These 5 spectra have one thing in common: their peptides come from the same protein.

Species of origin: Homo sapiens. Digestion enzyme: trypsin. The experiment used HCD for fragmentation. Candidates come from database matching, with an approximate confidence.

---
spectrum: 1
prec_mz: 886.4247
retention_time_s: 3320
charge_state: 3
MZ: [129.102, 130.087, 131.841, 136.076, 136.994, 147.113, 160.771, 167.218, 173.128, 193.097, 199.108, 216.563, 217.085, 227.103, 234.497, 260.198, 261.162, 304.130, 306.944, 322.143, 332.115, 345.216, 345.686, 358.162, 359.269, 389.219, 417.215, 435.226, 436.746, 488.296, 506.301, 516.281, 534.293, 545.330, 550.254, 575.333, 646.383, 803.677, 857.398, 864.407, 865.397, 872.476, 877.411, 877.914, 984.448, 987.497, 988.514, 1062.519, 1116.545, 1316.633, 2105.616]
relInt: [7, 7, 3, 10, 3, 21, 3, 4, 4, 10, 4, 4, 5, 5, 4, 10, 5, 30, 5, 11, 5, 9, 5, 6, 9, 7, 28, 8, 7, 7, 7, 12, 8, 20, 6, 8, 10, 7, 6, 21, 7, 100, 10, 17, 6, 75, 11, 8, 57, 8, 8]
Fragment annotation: 147.113 -> y1 +K, 260.198 -> y2 +I, 359.269 -> y3 +V, 545.330 -> y5 +GE, 646.383 -> y6 +T, 872.476 -> y8 +PE, 436.746 -> y8²⁺, 987.497 -> y9 +D, 1116.545 -> y10 +E, 1316.633 -> y12 +SL, 322.143 -> b3 +GYT, 435.226 -> b4 +I, 534.293 -> b5 +V, 984.448 -> b9, 129.102 -> y1-H2O, 130.087 -> y1-NH3, 550.254 -> y10-NH3²⁺, 304.130 -> b3-H2O, 417.215 -> b4-H2O, 516.281 -> b5-H2O, 193.097 -> a2, 506.301 -> a5, 199.108 -> int PE-CO, 227.103 -> int PE, 358.162 -> int ELD, 136.076 -> immonium Y
Possible peptides:
* GYTIVSYAELDESLEDPETGEVIK (strong)

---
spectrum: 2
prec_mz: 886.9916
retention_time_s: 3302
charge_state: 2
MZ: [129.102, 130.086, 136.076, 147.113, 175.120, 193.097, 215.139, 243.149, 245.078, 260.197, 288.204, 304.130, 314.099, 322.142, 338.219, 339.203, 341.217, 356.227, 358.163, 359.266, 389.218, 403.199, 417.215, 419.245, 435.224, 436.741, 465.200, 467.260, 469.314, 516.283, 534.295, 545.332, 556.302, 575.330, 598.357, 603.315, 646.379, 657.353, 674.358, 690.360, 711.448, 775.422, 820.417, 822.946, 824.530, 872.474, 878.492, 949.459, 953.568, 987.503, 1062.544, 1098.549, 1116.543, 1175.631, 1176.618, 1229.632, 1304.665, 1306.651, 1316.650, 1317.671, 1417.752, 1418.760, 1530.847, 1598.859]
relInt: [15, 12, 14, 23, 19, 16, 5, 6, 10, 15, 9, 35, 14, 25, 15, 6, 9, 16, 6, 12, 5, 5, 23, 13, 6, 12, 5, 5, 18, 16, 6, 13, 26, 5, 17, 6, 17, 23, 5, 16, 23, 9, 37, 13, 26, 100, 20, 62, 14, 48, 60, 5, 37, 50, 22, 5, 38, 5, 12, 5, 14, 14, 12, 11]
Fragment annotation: 175.120 -> y1 +R, 288.204 -> y2 +L, 419.245 -> y3 +M, 556.302 -> y4 +H, 657.353 -> y5 +T, 820.417 -> y6 +Y, 949.459 -> y7 +E, 1062.544 -> y8 +I, 1175.631 -> y9 +L, 1304.665 -> y10 +E, 1417.752 -> y11 +L, 1530.847 -> y12 +L, 822.946 -> y13²⁺ +N, 243.149 -> b2 +KN, 356.227 -> b3 +L, 469.314 -> b4 +L, 598.357 -> b5 +E, 711.448 -> b6 +L, 824.530 -> b7 +I, 953.568 -> b8 +E, 1598.859 -> b13, 338.219 -> b3-H2O, 339.203 -> b3-NH3, 878.492 -> prec-NH3²⁺, 341.217 -> int NLL, 136.076 -> immonium Y, 1418.760 -> y11+i
Possible peptides:
* KNLLELIEYTHMLR (very strong)
Probable second peptide in the scan: GYTIVSYAELDESLEDPETGEVIK, charge 3, m/z 886.42; its peaks: 147.113 -> y1, 260.197 -> y2, 322.142 -> b3, 359.266 -> y3, 435.224 -> b4, 534.295 -> b5, 545.332 -> y5, 646.379 -> y6, 775.422 -> y7, 872.474 -> y8, 987.503 -> y9, 1116.543 -> y10, 1229.632 -> y11

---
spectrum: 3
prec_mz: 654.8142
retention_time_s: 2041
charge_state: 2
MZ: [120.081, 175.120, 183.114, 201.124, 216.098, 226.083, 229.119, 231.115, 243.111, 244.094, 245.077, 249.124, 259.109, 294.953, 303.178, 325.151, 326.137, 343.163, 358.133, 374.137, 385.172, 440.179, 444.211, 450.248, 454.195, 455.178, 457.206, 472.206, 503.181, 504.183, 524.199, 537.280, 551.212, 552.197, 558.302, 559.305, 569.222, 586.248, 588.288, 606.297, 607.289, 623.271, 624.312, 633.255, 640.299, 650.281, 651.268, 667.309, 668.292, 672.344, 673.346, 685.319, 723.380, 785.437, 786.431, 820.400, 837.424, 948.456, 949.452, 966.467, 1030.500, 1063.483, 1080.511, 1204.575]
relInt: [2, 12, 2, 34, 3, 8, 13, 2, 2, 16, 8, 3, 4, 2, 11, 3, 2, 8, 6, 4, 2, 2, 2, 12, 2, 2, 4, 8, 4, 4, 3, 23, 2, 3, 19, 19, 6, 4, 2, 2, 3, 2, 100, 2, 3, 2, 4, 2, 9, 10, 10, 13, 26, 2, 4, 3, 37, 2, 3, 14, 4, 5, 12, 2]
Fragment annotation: 175.120 -> y1 +R, 303.178 -> y2 +Q, 450.248 -> y3 +F, 537.280 -> y4 +S, 624.312 -> y5 +S, 723.380 -> y6 +V, 837.424 -> y7 +N, 966.467 -> y8 +Q[Deamidated], 1080.511 -> y9 +N, 229.119 -> b2 +DL, 343.163 -> b3 +N, 472.206 -> b4 +Q[Deamidated], 586.248 -> b5 +N, 685.319 -> b6 +V, 606.297 -> y5-H2O, 607.289 -> y5-NH3, 820.400 -> y7-NH3, 948.456 -> y8-H2O, 1063.483 -> y9-NH3, 325.151 -> b3-H2O, 326.137 -> b3-NH3, 454.195 -> b4-H2O, 455.178 -> b4-NH3, 569.222 -> b5-NH3, 667.309 -> b6-H2O, 668.292 -> b6-NH3, 201.124 -> a2, 444.211 -> a4, 216.098 -> int NQ[Deamidated]-CO, 244.094 -> int NQ[Deamidated], 457.206 -> int NQ[Deamidated]NV, 120.081 -> immonium F
Possible peptides:
* DLNQ[Deamidated]NVSSFQR (very strong)

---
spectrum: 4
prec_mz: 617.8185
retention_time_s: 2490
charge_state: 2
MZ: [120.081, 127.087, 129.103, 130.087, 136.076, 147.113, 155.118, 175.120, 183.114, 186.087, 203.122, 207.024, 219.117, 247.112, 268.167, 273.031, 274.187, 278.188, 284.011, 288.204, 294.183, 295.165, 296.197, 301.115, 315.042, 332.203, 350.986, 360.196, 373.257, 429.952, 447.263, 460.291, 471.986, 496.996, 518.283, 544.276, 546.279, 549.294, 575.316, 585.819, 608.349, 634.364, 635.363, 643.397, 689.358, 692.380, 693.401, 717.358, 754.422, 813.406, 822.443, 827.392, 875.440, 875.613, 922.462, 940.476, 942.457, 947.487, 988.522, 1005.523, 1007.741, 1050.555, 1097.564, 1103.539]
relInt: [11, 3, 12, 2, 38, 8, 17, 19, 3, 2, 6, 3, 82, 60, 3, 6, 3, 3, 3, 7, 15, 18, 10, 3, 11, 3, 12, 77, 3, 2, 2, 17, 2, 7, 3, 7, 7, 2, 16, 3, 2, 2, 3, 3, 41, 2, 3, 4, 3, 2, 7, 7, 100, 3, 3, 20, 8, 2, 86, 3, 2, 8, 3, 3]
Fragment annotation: 175.120 -> y1 +R, 274.187 -> y2 +V, 373.257 -> y3 +V, 460.291 -> y4 +S, 575.316 -> y5 +D, 689.358 -> y6 +N, 875.440 -> y7 +W, 988.522 -> y8 +L, 247.112 -> b2 +M[Oxidation]V, 360.196 -> b3 +L, 546.279 -> b4 +W, 183.114 -> b2-CH4SO, 296.197 -> b3-CH4SO, 219.117 -> a2, 332.203 -> a3, 518.283 -> a4, 585.819 -> prec-CH4SO²⁺
Possible peptides:
* M[Oxidation]VLWNDSVVR (very strong)

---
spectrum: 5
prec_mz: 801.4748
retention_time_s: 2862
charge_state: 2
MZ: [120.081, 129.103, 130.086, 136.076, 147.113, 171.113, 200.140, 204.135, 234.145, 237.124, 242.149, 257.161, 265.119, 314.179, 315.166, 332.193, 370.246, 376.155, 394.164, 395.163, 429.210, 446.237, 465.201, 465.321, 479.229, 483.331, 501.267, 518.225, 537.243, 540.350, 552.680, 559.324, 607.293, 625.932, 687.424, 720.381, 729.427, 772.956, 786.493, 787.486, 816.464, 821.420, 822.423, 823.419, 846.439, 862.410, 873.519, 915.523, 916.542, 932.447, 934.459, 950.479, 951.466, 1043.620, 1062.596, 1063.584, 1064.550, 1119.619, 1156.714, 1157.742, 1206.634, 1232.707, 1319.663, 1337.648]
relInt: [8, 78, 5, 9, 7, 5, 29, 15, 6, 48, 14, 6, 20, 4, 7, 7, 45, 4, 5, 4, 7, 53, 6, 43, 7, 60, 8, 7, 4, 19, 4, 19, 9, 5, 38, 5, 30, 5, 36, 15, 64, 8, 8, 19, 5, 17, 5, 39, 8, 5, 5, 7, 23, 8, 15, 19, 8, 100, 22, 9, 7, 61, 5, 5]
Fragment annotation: 147.113 -> y1 +K, 204.135 -> y2 +G, 332.193 -> y3 +Q, 446.237 -> y4 +N, 559.324 -> y5 +I, 729.427 -> y7 +GL, 816.464 -> y8 +S, 915.523 -> y9 +V, 1062.596 -> y10 +F, 1119.619 -> y11 +G, 1232.707 -> y12 +L, 171.113 -> b2 +LG, 242.149 -> b3 +A, 370.246 -> b4 +K, 483.331 -> b5 +L, 540.350 -> b6 +G, 687.424 -> b7 +F, 786.493 -> b8 +V, 873.519 -> b9 +S, 1043.620 -> b11 +GL, 1156.714 -> b12 +I, 129.103 -> y1-H2O, 130.086 -> y1-NH3, 315.166 -> y3-NH3, 429.210 -> y4-NH3, 465.321 -> b5-H2O, 200.140 -> int AK, 257.161 -> int GAK, 120.081 -> immonium F
Possible peptides:
* LGAKLGFVSGLINQGK (very strong)

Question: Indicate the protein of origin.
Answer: V-type proton ATPase 116 kDa subunit a 2 (ATP6V0A2, Q9Y487).

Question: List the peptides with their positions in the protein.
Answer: DLNQNVSSFQR (39-49), KNLLELIEYTHMLR (120-133), LGAKLGFVSGLINQGK (169-184), GYTIVSYAELDESLEDPETGEVIK (198-221), MVLWNDSVVR (501-510).

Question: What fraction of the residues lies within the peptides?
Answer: 75 of the 856 residues, or 9%.